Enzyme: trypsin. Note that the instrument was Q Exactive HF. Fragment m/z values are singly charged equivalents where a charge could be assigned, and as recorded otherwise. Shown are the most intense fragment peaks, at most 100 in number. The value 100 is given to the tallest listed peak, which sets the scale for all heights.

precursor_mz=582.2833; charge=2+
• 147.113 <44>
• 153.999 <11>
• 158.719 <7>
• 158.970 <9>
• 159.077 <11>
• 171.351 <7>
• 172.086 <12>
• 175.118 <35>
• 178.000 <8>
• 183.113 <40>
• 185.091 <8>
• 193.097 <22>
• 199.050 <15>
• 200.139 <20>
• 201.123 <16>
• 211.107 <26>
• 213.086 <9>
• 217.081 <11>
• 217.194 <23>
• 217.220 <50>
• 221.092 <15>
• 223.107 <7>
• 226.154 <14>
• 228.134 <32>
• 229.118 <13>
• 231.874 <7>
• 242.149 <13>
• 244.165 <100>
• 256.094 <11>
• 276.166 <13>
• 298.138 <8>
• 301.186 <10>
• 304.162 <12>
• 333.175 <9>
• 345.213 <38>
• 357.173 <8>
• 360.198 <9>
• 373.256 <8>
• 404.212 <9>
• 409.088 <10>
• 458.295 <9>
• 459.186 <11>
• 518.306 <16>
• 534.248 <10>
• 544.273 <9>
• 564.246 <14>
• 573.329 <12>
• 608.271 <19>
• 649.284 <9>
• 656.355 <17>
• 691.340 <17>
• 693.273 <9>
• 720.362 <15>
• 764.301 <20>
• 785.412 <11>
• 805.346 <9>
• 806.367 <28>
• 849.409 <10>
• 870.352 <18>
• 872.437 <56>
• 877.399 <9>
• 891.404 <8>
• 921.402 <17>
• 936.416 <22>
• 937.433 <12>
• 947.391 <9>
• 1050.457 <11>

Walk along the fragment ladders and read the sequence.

Neutral mass 1162.552 Da (precursor m/z 582.2833, 2+).

y ladder as read from the C-terminus, with water plus a proton (19.018) as the base:
y1 147.113: +128.095 = K
y2 244.165: +97.052 = P
y3 345.213: +101.048 = T
y4 458.295: +113.082 = L/I
y5 573.329: +115.034 = D
y6 720.362: +147.033 = M(+15.99)
y7 849.409: +129.047 = E
MH+ - last y ion: 314.15 = a mass that would fit Q + W

The steps fix [314.15 Da]EM(+15.99)DLTPK, where a mass stands for residues that they leave open. L stands for leucine or isoleucine, which have the same mass.

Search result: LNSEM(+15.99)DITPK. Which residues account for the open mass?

The gap of 314.15 is LNS, calculated 314.159.
The whole peptide comes to 1162.554 Da, against 1162.552 measured.

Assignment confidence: secure, 99%
Ion assignments: y1 = 147.113, y2 = 244.165, y3 = 345.213, y4 = 458.295, y5 = 573.329, y6 = 720.362, y7 = 849.409, y8 = 936.416, y9 = 1050.457, b2 = 228.134, y2-H2O = 226.154, y8-CH4SO = 872.437, b2-NH3 = 211.107, b3-NH3 = 298.138, a2 = 200.139